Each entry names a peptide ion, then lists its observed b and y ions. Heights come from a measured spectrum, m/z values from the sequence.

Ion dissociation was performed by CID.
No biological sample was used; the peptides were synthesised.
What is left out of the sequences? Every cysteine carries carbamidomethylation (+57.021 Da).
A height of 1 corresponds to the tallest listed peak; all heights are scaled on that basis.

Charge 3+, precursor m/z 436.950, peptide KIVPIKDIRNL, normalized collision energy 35
341.255: 0.05 b3
379.730: 0.23 y6++
397.760: 0.09 b7++
402.246: 0.09 y3
484.798: 0.45 y8++
515.330: 0.23 y4
534.332: 1.00 y9++
551.392: 0.18 b5
590.874: 1.00 y10++
630.357: 0.59 y5
758.452: 0.05 y6

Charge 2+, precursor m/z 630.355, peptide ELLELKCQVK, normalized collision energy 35
243.134: 0.31 b2
246.181: 0.05 y2
331.686: 0.01 y5++
356.218: 0.18 b3
374.240: 0.05 y3
388.228: 0.18 y6++
443.739: 0.13 b7++
452.750: 0.08 y7++
485.261: 0.18 b4
507.768: 0.03 b8++
509.292: 1.00 y8++
534.270: 0.74 y4
557.302: 0.14 b9++
565.834: 0.30 y9++
598.345: 0.80 b5
662.365: 0.61 y5
726.440: 0.03 b6
775.449: 0.73 y6
886.470: 0.15 b7
904.492: 0.59 y7
1014.529: 0.11 b8
1017.576: 0.29 y8
1113.597: 0.36 b9
1130.660: 0.18 y9

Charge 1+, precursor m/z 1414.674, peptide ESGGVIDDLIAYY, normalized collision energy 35
529.266: 0.01 y4
543.277: 0.02 b6
642.350: 0.02 y5
658.304: 0.03 b7
757.377: 0.04 y6
773.331: 0.04 b8
872.404: 0.02 y7
886.415: 0.15 b9
985.488: 0.02 y8
999.499: 0.33 b10
1070.536: 0.40 b11
1084.556: 0.02 y9
1198.599: 0.02 y11
1233.600: 1.00 b12

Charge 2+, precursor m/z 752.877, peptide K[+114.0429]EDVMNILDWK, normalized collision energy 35
333.192: 0.92 y2
359.165: 0.03 b5++
372.188: 0.24 b2
416.187: 0.02 b6++
448.219: 0.46 y3
460.239: 0.06 y7++
472.729: 0.07 b7++
487.215: 0.16 b3
509.773: 0.06 y8++
529.271: 0.10 b8++
561.303: 0.57 y4
567.287: 0.03 y9++
586.283: 0.55 b4
631.808: 0.12 y10++
674.387: 0.33 y5
717.324: 0.63 b5
788.430: 0.33 y6
831.367: 0.09 b6
919.471: 0.86 y7
944.451: 0.43 b7
1018.539: 0.44 y8
1057.535: 0.35 b8
1133.566: 1.00 y9
1172.562: 0.93 b9
1262.609: 0.11 y10
1358.641: 0.16 b10

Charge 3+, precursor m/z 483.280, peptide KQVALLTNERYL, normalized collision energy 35
295.165: 0.06 y2
327.221: 0.24 b6++
347.680: 0.30 y5++
356.229: 0.09 b3
377.745: 0.58 b7++
398.203: 0.64 y6++
427.266: 0.09 b4
434.766: 0.12 b8++
451.266: 0.27 y3
454.745: 0.15 y7++
499.287: 0.18 b9++
511.287: 0.03 y8++
540.350: 0.52 b5
546.806: 0.06 y9++
577.338: 0.24 b10++
580.309: 0.27 y4
653.434: 0.55 b6
658.870: 1.00 b11++
660.370: 0.55 y11++
694.352: 0.48 y5
754.482: 0.15 b7
795.400: 0.18 y6

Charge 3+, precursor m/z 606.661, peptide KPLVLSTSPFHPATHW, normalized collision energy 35
205.097: 0.12 y1
226.155: 0.07 b2
257.624: 0.02 y4++
306.150: 0.06 y5++
319.715: 0.02 b6++
339.239: 0.05 b3
342.156: 0.14 y2
374.680: 0.23 y6++
438.307: 0.17 b4
443.204: 0.09 y3
448.214: 0.02 y7++
496.741: 0.36 y8++
514.241: 0.08 y4
535.816: 0.02 b10++
540.257: 0.14 y9++
551.392: 0.13 b5
590.780: 0.39 y10++
611.294: 0.35 y5
634.296: 0.29 y11++
638.424: 0.07 b6
652.872: 0.02 b12++
688.390: 0.05 b13++
690.838: 0.58 y12++
738.914: 0.11 b14++
739.471: 0.17 b7
740.373: 0.64 y13++
748.353: 0.18 y6
796.915: 0.39 y14++
807.444: 1.00 b15++
826.503: 0.21 b8
845.441: 0.55 y15++
895.421: 0.04 y7
992.474: 0.22 y8
1070.625: 0.28 b10
1079.506: 0.10 y9
1180.553: 0.03 y10
1207.683: 0.05 b11
1267.585: 0.04 y11
1380.670: 0.03 y12

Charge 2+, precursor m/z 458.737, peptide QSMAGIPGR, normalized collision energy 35
175.119: 0.01 y1
216.098: 0.04 b2
329.193: 1.00 y3
347.138: 0.04 b3
351.192: 0.02 y7++
418.175: 0.05 b4
442.277: 0.07 y4
499.299: 0.21 y5
570.336: 0.16 y6
588.281: 0.08 b6
701.376: 0.08 y7
788.408: 0.01 y8